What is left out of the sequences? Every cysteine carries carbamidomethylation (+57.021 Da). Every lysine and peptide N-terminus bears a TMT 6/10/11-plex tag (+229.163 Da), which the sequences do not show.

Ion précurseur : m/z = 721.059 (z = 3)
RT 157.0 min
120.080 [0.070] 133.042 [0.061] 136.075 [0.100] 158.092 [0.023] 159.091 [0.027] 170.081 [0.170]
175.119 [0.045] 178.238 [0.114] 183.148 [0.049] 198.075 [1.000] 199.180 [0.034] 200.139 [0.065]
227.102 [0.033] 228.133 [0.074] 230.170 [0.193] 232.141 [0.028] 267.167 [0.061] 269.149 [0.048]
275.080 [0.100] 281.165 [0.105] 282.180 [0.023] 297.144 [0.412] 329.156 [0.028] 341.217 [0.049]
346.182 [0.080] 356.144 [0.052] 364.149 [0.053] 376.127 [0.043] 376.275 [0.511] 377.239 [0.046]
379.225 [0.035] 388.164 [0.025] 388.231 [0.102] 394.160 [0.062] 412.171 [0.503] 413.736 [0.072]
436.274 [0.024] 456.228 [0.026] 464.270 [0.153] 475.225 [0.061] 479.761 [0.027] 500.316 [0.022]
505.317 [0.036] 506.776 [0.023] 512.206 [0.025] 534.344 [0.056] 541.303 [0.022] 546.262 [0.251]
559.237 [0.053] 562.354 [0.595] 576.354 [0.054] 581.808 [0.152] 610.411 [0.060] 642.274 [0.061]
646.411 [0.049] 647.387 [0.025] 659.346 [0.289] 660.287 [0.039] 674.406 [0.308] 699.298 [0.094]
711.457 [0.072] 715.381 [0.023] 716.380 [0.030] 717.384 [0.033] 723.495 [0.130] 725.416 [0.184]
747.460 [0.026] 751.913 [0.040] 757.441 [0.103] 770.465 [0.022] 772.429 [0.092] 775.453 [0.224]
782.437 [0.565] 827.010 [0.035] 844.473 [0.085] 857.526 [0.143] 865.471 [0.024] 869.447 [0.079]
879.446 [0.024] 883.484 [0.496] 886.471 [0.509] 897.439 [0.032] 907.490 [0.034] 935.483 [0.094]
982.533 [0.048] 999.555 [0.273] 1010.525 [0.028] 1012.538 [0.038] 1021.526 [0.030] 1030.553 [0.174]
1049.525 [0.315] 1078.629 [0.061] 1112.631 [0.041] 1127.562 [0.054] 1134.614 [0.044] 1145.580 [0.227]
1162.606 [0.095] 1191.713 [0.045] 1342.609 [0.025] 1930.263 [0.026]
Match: FSPLTCNLINLLAENGR, probability 0.99
Chemical formula: C92[13C]4H158N25[15N]O28S
Monoisotopic mass: 2160.1564 Da
Explained intensity: 35%
Bond coverage: 15 of 16
Protein match: ATP synthase peripheral stalk subunit OSCP, mitochondrial (ATP5PO, A0ABI7YNG7)
Location: 101-117
Precursor neutral mass: 2160.155 Da
Order not fixed by the main ion series: P3-L4
Annotated peaks:
* 120.080 = immonium F
* 133.042 = immonium C(cam)
* 158.092 = y(1)-NH3
* 175.119 = y(1)
* 230.170 = cleaved tag
* 232.141 = y(2)
* 329.156 = y(3)-NH3
* 341.217 = int(NLI)
* 346.182 = y(3)
* 376.127 = int(TCN)
* 377.239 = b(1)
* 388.164 = int(CNL)
* 436.274 = a(2)
* 464.270 = b(2)
* 475.225 = y(4)
* 546.262 = y(5)
* 646.411 = a(4)
* 659.346 = y(6)
* 674.406 = b(4)
* 715.381 = precursor-NH3+++
* 747.460 = a(5)
* 757.441 = b(5)-H2O
* 772.429 = y(7)
* 775.453 = b(5)
* 869.447 = y(8)-NH3
* 886.471 = y(8)
* 907.490 = a(6)
* 935.483 = b(6)
* 982.533 = y(9)-NH3
* 999.555 = y(9)
* 1021.526 = a(7)
* 1049.525 = b(7)
* 1112.631 = y(10)
* 1134.614 = a(8)
* 1145.580 = b(8)-NH3
* 1162.606 = b(8)

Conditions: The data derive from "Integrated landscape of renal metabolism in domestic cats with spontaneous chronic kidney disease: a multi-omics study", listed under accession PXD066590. Sample: Felis catus. Sample details: material: kidney cortex. For digestion, trypsin was used. The measurements were made on Orbitrap Fusion Lumos.